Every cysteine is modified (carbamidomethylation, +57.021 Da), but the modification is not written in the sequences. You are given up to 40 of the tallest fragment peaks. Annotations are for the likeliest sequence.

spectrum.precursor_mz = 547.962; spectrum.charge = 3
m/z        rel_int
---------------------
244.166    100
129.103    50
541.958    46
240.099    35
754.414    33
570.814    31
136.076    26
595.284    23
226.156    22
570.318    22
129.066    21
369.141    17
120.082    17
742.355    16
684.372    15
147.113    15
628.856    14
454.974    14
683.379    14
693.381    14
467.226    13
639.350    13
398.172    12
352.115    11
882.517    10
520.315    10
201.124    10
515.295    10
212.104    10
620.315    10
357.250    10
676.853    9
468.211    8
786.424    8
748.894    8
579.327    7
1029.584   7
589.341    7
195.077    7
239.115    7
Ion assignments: 147.113 [y1 +K], 244.166 [y2 +P], 357.250 [y3 +L], 520.315 [y4 +Y], 683.379 [y5 +Y], 754.414 [y6 +A], 882.517 [y7 +K], 1029.584 [y8 +F], 515.295 [y8^2+], 579.327 [y9^2+ +Q], 628.856 [y10^2+ +V], 693.381 [y11^2+ +E], 129.103 [y1-18], 226.156 [y2-18], 570.814 [y9-17^2+], 684.372 [y11-18^2+], 748.894 [y12-17^2+], 239.115 [b2-18], 240.099 [b2-17], 369.141 [b3-17], 467.226 [b4-18], 468.211 [b4-17], 595.284 [b5-18], 742.355 [b6-18], 541.958 [prec-18^3+], 398.172 [internal-AYY], 120.082 [imm. F], 136.076 [imm. Y]
First choice: QQEVQFKAYYLPK
Confidence in the match: very strong, 99%
Other contenders: none in contention
Matched intensity: 81%
Source protein: Calcium-binding and coiled-coil domain-containing protein 2 (CALCOCO2, Q13137)
Neutral mass: 1640.864 Da
Residues the ladder does not order: none

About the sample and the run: The sample was obtained from Homo sapiens. Peptides were generated by digestion with trypsin. Precursor fragmentation: HCD.